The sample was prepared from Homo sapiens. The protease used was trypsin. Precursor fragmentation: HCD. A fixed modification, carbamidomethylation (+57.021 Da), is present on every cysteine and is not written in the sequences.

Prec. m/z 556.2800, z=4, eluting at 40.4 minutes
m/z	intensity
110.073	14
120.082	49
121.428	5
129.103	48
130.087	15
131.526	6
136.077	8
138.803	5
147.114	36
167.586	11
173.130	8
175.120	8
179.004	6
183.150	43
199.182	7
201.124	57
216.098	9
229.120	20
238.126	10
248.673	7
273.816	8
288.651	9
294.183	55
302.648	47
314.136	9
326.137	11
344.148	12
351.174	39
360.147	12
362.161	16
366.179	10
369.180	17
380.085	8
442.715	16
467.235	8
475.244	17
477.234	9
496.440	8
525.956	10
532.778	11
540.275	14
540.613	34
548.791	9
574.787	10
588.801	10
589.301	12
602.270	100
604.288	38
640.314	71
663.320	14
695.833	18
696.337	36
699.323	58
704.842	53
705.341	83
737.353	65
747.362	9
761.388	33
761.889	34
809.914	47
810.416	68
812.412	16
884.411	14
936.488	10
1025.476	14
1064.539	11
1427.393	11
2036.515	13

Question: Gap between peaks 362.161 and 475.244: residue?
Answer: Peak-to-peak difference 113.083; matches leucine or isoleucine (L/I), residue mass 113.084.

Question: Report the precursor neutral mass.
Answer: Neutral mass: 2221.091 Da; formula: (m/z − 1.00728) × 4.

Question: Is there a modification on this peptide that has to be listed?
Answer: No modification to report.

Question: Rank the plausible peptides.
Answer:
1. HSHLEPLESQEQDRIEFK (0.99)

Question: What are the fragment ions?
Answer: 147.114 y1 +K | 294.183 y2 +F | 1064.539 y8 | 532.778 y8²⁺ | 704.842 y11²⁺ +ESQ | 761.388 y12²⁺ +L | 809.914 y13²⁺ +P | 540.275 y13³⁺ | 362.161 b3 +HSH | 475.244 b4 +L | 238.126 b4²⁺ | 604.288 b5 +E | 302.648 b5²⁺ | 351.174 b6²⁺ +P | 129.103 y1-H2O | 130.087 y1-NH3 | 695.833 y11-H2O²⁺ | 696.337 y11-NH3²⁺ | 344.148 b3-H2O | 229.120 b4-H2O²⁺ | 699.323 b12-H2O²⁺ | 216.098 int SQ | 110.073 imm. H | 120.082 imm. F | 705.341 y11²⁺ iso1 | 761.889 y12²⁺ iso1 | 810.416 y13²⁺ iso1